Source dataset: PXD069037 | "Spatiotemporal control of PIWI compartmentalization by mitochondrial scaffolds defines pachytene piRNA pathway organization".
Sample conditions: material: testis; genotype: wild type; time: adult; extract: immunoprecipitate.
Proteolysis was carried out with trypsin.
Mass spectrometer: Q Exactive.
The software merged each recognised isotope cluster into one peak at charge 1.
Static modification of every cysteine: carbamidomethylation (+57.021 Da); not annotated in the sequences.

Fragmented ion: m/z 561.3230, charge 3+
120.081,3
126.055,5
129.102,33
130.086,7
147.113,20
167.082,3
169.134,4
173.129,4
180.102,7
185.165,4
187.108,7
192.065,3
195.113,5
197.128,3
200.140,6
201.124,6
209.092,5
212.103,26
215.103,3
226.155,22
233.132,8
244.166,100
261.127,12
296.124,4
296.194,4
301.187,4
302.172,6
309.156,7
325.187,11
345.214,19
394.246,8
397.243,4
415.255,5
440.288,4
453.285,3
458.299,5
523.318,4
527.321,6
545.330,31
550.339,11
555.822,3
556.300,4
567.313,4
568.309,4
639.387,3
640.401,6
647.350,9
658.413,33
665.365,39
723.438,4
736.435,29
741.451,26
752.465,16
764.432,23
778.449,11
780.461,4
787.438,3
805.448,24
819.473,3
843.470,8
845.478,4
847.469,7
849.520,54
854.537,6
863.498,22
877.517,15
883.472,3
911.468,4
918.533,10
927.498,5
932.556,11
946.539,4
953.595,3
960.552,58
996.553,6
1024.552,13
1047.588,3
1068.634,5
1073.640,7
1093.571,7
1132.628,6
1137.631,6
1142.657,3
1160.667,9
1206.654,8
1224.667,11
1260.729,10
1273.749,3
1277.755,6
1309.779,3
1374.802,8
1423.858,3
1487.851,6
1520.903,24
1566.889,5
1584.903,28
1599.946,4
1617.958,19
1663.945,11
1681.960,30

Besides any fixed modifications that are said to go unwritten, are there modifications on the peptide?
Yes, specifically oxidation on M9.

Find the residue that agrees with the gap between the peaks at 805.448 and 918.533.
Observed difference: 113.085. Matching residue: leucine or isoleucine (L/I). Residue mass: 113.084.

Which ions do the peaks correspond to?
147.11 is y1 +K; 244.17 is y2 +P; 345.21 is y3 +T; 458.30 is y4 +L; 545.33 is y5 +S; 658.41 is y6 +I; 805.45 is y7 +M[Oxidation]; 918.53 is y8 +L; 1132.63 is y10 +DV; 1260.73 is y11 +K; 1487.85 is y13 +NI; 1584.90 is y14 +P; 195.11 is b2 +PP; 309.16 is b3 +N; 550.34 is b5 +IK; 665.37 is b6 +D; 764.43 is b7 +V; 877.52 is b8 +L; 1024.55 is b9 +M[Oxidation]; 1137.63 is b10 +I; 1224.67 is b11 +S; 129.10 is y1-H2O; 130.09 is y1-NH3; 226.16 is y2-H2O; 440.29 is y4-H2O; 527.32 is y5-H2O; 640.40 is y6-H2O; 741.45 is y7-CH4SO; 787.44 is y7-H2O; 854.54 is y8-CH4SO; 1068.63 is y10-CH4SO; 1423.86 is y13-CH4SO; 1520.90 is y14-CH4SO; 1566.89 is y14-H2O; 647.35 is b6-H2O; 960.55 is b9-CH4SO; 1073.64 is b10-CH4SO; 1160.67 is b11-CH4SO; 1206.65 is b11-H2O; 1273.75 is b12-CH4SO; 1374.80 is b13-CH4SO; 736.44 is a7; 849.52 is a8; 996.55 is a9; 1681.96 is precursor; 173.13 is internal IS-CO; 187.11 is internal DV-CO; 201.12 is internal IS; 212.10 is internal PN; 215.10 is internal DV; 233.13 is internal LM[Oxidation]-CO; 261.13 is internal LM[Oxidation]; 302.17 is internal SLT; 325.19 is internal PNI; 415.26 is internal ISLT; 453.29 is internal PNIK; 568.31 is internal PNIKD

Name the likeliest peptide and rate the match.
1. PPNIKDVLM[Oxidation]ISLTPK	0.99

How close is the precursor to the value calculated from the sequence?
The calculated m/z equals 561.3234; accordingly, the error equals -0.7 ppm.

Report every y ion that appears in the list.
y1, y2, y3, y4, y5, y6, y7, y8, y10, y11, y13 and y14.

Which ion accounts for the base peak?
For m/z 244.166, the assignment is y2: the last 2 residues (PK), charge 1+.

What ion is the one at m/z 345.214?
Identity of m/z 345.214: y3 - the last 3 residues (TPK), charge 1+.